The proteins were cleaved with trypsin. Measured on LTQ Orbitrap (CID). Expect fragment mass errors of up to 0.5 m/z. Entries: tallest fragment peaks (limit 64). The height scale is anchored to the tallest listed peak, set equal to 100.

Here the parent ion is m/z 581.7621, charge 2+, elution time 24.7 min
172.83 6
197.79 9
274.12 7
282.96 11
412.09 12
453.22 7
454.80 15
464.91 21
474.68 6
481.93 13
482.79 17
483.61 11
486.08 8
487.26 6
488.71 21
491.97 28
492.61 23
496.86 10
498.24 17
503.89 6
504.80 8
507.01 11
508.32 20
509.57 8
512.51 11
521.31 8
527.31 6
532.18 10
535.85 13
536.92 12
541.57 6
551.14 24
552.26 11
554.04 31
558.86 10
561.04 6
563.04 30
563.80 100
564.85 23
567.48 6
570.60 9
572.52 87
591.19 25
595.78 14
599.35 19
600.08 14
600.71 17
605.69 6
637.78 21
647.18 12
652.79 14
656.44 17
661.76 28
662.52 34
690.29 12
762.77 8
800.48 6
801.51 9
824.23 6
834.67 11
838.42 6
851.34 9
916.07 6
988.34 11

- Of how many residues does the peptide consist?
  Peptide length = 12 residues.

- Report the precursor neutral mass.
  Multiplying (m/z − 1.00728) by 2 gives a neutral mass of 1161.510 Da.

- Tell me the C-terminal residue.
  Arginine, R.

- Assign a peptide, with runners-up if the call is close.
  EAGDGAAVDAMR (prob. 99%)

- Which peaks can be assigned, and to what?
  492.61 is y4 | 662.52 is y6 | 481.93 is y10^2+ | 572.52 is b7

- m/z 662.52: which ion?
  Assignment for m/z 662.52: y6, i.e. the last 6 residues (AVDAMR), charge 1+.

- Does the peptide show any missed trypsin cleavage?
  No.

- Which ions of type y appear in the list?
  y4, y6 and y10.

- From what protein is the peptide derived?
  Fructose-1,6-bisphosphatase (glpX, A0ABQ0E9F0), residues 34 to 45.